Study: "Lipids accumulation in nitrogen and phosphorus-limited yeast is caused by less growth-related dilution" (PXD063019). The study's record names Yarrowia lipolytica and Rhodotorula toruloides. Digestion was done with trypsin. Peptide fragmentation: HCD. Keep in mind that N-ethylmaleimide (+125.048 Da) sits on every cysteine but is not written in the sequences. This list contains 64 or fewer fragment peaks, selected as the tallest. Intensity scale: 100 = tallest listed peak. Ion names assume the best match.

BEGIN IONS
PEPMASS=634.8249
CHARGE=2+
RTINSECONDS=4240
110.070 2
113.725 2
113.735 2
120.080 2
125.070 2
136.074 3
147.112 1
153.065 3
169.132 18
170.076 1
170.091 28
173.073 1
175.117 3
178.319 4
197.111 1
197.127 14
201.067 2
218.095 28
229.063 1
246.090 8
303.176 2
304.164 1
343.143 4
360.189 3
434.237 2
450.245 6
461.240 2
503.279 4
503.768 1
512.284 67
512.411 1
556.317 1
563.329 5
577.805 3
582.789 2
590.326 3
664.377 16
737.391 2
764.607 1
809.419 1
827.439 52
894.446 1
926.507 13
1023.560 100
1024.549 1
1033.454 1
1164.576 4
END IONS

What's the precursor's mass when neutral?
Evaluating 2 × (m/z − 1.00728) gives 1267.635 Da.

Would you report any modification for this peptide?
No, nothing to report.

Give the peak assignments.
175.117,y1 +R
303.176,y2 +Q
450.245,y3 +F
563.329,y4 +L
664.377,y5 +T
827.439,y6 +Y
926.507,y7 +V
1023.560,y8 +P
512.284,y8(2+)
577.805,y9(2+) +M
246.090,b2 +NM
343.143,b3 +P
503.279,y8-H2O(2+)
503.768,y8-NH3(2+)
229.063,b2-NH3
218.095,a2
169.132,int. PV-CO
197.127,int. PV
360.189,int. PVY
461.240,int. PVYT
120.080,immonium F
136.074,immonium Y

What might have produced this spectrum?
NMPVYTLFQR
Confidence: confident, 99%
Other contenders: none close

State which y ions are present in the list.
y1, y2, y3, y4, y5, y6, y7, y8 and y9.